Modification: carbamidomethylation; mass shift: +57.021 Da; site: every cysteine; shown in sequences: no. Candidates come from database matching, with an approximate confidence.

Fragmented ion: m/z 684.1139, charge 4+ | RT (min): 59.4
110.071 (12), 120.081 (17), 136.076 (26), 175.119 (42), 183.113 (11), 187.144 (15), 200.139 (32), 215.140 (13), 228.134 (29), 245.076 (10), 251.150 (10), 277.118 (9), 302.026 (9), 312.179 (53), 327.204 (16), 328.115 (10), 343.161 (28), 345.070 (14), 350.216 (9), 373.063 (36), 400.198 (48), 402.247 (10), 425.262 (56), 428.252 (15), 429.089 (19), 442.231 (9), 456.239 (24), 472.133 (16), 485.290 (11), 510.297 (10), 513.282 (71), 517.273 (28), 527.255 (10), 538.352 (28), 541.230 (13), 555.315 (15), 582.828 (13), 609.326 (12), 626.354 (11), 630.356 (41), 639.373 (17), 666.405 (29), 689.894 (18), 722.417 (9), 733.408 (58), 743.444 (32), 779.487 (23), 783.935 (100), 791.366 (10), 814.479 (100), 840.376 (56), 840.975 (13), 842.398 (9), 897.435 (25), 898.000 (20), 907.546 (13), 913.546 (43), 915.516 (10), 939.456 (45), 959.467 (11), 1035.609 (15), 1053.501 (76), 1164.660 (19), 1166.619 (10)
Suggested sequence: YVHIPDDVNITSTIEQQLQIIHR with an M+1 precursor (confidence 0.90)
Mods: none
Formula: C121H194N34O38
Protein match: U7 snRNA-associated Sm-like protein LSm10 (LSM10, Q969L4)
Protein positions: 81-103
Order not shown by the fragments: Y1-H3, P5-V8
Assigned peaks:
783.94 → y13++
1053.50 → b9
513.28 → b4
733.41 → y12++
425.26 → y3
312.18 → y2
400.20 → b3
939.46 → b8
175.12 → y1
200.14 → internal NI-CO
666.41 → y5
228.13 → internal NI
538.35 → y4
136.08 → immonium Y
779.49 → y6
1164.66 → y9
689.89 → y11++
639.37 → y10++
327.20 → internal VNI
1035.61 → y8
428.25 → internal VNIT
187.14 → internal IT-CO
582.83 → y9++
541.23 → internal PDDVN
215.14 → internal IT
907.55 → y7
110.07 → immonium H
485.29 → a4
251.15 → internal HI
328.12 → internal PDD
527.26 → b9++
442.23 → internal DVNI
350.22 → internal VHI

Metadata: The sample analysed here came from Homo sapiens. Digestion of the proteins employed trypsin. Spectra were acquired by HCD fragmentation.